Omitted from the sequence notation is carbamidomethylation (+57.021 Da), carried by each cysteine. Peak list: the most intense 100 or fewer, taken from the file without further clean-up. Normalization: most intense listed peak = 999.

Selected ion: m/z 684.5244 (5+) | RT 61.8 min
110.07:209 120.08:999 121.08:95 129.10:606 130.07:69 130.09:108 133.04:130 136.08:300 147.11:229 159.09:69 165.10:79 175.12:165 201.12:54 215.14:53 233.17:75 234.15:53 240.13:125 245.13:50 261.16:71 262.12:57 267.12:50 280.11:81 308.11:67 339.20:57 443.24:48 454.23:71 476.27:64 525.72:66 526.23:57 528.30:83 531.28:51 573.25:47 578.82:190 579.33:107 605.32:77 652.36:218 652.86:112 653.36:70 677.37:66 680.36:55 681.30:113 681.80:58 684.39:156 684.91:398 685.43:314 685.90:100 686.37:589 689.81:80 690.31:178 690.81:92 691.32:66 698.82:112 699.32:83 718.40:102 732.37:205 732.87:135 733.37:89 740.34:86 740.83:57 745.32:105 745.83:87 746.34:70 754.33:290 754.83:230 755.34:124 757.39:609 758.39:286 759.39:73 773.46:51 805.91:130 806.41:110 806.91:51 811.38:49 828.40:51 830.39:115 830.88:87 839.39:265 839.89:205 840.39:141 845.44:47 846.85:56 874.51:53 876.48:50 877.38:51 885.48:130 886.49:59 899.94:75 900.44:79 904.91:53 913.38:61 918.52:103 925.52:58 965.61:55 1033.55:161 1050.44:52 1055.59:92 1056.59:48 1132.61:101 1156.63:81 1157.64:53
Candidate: EGSTHSWQHITDQIGMFCFTGLKPEQVER
Conf.: secure
Mods: only the fixed ones | Calculated mass: 3417.5870 Da | Cleavages seen: 14 of 28 | Measured neutral mass: 3417.586 Da | Order not shown by the fragments: E1-Q8, I10-D12, G21-L22, P24-E28
Ion assignments: 120.08 [F immonium], 757.39 [y6], 754.33 [b13 2+], 758.39 [y6 13C], 839.39 [b15 2+], 754.83 [b13 2+ 13C], 652.36 [y11 2+], 110.07 [H immonium], 839.89 [b15 2+ 13C], 732.37 [y12 2+], 578.82 [y10 2+], 690.31 [b12 2+], 175.12 [y1], 840.39 [b15 2+ 13C2], 732.87 [y12 2+ 13C], 133.04 [C(cam) immonium], 805.91 [y13 2+], 885.48 [y7], 755.34 [b13 2+ 13C2], 830.39 [b15-H2O 2+], 681.30 [b12-H2O 2+], 652.86 [y11 2+ 13C], 806.41 [y13 2+ 13C], 579.33 [y10 2+ 13C], 745.32 [b13-H2O 2+], 121.08 [F immonium 13C], 690.81 [b12 2+ 13C], 1055.59 [y9], 733.37 [y12 2+ 13C2], 745.83 [b13-H2O 2+ 13C], 830.88 [b15-NH3 2+], 528.30 [y9 2+], 280.11 [FC-CO internal], 1156.63 [y10], 899.94 [y15 2+], 759.39 [y6 13C2], 454.23 [PEQV internal], 746.34 [b13-H2O 2+ 13C2], 653.36 [y11 2+ 13C2], 159.09 [W immonium], 308.11 [FC internal], 691.32 [b12 2+ 13C2], 525.72 [b9 2+], 913.38 [b8], 886.49 [y7 13C], 681.80 [b12-H2O 2+ 13C], 526.23 [b9 2+ 13C], 215.14 [IT internal], 904.91 [b16 2+], 1157.64 [y10 13C], 1050.44 [b9], 806.91 [y13 2+ 13C2], 1056.59 [y9 13C], 443.24 [y7 2+]

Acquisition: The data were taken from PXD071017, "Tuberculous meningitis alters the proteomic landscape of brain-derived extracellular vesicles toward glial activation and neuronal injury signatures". Sample species: Oryctolagus cuniculus. Conditions of this sample: material: brain-derived extracellular vesicles. For digestion, trypsin was used. Recorded on Orbitrap Exploris 240.